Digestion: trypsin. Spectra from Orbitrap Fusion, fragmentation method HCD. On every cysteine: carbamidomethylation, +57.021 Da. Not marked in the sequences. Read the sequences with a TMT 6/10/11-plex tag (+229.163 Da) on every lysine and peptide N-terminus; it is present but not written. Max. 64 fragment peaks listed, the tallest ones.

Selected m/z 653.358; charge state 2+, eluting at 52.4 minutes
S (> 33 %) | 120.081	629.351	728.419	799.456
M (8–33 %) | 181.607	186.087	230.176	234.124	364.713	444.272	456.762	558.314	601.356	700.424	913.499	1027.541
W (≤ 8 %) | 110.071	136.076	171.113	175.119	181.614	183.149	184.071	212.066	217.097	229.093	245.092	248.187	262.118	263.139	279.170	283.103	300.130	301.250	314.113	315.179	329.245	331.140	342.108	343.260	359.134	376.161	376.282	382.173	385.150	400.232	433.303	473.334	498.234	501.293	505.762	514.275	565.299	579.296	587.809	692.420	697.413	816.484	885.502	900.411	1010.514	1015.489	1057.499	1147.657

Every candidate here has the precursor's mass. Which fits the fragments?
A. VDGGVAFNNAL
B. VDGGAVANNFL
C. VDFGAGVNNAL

Which one? B, VDGGAVANNFL.

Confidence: confident
Annotation: 279.170 (y2), 329.245 (b1), 444.272 (b2), 501.293 (b3), 558.314 (b4), 629.351 (b5), 728.419 (b6), 799.456 (b7), 913.499 (b8), 1027.541 (b9), 1010.514 (b9-NH3), 301.250 (a1), 601.356 (a5), 700.424 (a6), 885.502 (a8), 171.113 (internal-AV), 186.087 (internal-AN), 229.093 (internal-NN), 234.124 (internal-NF-CO), 262.118 (internal-NF), 300.130 (internal-ANN), 120.081 (Imm-F)